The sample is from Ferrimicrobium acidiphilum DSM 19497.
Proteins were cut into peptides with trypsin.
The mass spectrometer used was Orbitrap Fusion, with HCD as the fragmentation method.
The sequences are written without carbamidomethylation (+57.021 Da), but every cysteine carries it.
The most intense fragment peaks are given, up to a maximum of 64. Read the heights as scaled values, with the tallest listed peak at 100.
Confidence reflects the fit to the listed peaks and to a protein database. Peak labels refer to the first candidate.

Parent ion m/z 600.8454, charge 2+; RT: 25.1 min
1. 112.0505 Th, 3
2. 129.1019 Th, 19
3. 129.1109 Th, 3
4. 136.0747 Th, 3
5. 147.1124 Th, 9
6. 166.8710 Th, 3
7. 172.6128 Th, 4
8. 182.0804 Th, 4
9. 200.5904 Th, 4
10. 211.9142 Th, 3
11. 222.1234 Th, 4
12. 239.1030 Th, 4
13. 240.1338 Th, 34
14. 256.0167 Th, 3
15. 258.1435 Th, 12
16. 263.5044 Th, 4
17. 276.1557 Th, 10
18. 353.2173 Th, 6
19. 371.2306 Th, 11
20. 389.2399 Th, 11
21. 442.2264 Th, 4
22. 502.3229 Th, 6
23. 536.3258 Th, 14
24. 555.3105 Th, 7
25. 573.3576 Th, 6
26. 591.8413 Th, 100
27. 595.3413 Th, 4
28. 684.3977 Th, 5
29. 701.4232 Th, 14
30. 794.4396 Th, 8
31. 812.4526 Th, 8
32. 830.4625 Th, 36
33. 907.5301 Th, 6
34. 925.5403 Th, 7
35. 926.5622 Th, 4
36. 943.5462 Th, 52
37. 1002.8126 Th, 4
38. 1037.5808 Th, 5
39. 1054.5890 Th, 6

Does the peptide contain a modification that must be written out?
The answer is no.

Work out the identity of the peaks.
y1 +K = 147.1124 | y2 +E = 276.1557 | y3 +I = 389.2399 | y4 +I = 502.3229 | y5 +A = 573.3576 | y6 +Q = 701.4232 | y7 +E = 830.4625 | y8 +I = 943.5462 | y9^2 +K = 536.3258 | b2 +EK = 258.1435 | b3 +I = 371.2306 | b7 = 812.4526 | b8 +I = 925.5403 | b9 +E = 1054.5890 | y1-H2O = 129.1019 | y6-NH3 = 684.3977 | b2-H2O = 240.1338 | b3-H2O = 353.2173 | b7-H2O = 794.4396 | b8-H2O = 907.5301 | prec-H2O^2 = 591.8413

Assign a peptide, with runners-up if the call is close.
#1 EKIEQAIIEK: very strong, 99%

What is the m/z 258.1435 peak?
The ion at m/z 258.1435 is b2, corresponding to the first 2 residues (EK), charge 1+.